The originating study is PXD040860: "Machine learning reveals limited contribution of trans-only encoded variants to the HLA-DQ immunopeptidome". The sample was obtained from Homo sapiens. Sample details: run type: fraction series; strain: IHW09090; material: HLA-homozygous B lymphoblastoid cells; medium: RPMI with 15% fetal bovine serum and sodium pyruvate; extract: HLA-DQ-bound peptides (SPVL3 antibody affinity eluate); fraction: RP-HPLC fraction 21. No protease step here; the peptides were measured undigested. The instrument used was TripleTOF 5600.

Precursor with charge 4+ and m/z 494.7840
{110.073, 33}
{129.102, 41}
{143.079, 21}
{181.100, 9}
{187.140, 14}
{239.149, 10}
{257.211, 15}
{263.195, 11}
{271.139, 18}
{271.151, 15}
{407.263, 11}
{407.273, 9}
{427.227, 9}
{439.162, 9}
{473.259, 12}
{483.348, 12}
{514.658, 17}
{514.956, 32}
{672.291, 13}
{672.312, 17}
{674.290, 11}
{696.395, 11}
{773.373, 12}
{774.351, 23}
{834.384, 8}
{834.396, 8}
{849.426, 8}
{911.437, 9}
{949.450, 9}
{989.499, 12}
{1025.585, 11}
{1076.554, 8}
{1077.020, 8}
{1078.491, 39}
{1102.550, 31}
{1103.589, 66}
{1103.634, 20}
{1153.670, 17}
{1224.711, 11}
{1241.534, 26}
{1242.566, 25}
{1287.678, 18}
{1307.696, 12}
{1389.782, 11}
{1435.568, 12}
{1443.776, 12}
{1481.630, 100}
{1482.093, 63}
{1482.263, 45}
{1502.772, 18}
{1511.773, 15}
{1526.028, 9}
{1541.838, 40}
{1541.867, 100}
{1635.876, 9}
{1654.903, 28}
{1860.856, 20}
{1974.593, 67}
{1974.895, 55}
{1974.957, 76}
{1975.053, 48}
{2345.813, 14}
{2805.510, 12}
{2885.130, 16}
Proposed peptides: unassigned
Neutral mass: 1975.107 Da